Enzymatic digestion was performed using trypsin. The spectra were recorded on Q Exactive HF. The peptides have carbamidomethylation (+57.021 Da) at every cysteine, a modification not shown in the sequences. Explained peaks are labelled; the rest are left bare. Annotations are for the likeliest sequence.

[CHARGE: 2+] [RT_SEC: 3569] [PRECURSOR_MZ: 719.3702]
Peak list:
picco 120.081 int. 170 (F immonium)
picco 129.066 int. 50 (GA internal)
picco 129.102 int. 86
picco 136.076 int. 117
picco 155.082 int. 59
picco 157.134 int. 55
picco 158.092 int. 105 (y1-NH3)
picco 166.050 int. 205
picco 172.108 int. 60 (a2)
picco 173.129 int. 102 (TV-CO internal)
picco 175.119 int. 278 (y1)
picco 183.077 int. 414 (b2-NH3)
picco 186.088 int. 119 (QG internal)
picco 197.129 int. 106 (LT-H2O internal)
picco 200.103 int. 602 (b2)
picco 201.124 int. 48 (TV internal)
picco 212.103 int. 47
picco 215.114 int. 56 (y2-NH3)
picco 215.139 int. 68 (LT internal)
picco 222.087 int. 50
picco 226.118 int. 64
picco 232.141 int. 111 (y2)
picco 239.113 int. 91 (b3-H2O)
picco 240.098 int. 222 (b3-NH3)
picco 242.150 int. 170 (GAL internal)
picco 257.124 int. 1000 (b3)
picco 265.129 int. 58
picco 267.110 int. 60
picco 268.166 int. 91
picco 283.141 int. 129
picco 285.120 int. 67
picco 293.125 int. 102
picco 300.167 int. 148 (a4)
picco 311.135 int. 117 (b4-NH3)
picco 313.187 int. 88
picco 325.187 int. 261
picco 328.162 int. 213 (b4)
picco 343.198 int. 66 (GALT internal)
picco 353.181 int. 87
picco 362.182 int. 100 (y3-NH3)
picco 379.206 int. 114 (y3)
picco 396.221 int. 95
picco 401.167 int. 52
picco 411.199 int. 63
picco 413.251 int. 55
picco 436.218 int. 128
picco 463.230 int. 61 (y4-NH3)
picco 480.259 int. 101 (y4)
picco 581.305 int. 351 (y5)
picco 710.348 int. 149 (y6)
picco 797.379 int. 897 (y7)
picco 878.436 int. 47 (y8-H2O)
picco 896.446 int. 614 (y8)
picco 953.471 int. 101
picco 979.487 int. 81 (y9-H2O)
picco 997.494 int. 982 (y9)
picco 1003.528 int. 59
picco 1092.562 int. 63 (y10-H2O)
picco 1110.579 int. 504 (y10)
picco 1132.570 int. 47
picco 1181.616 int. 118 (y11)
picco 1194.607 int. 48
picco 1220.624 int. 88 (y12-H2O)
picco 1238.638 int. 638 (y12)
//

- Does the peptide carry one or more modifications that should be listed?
  No, none.

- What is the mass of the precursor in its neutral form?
  Neutral mass: 1436.726 Da; formula: (m/z − 1.00728) × 2.

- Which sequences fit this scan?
  AQGALTVSETTFGR
Confidence in the match: 0.99
Other contenders: none found

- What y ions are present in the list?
  y1, y2, y3, y4, y5, y6, y7, y8, y9, y10, y11 and y12.

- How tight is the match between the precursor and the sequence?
  Calculated m/z: 719.3703; error: -0.1 ppm.

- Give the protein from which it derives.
  Large ribosomal subunit protein uL4 (rplD, B4F1I5, Proteus mirabilis), residues 8 to 21.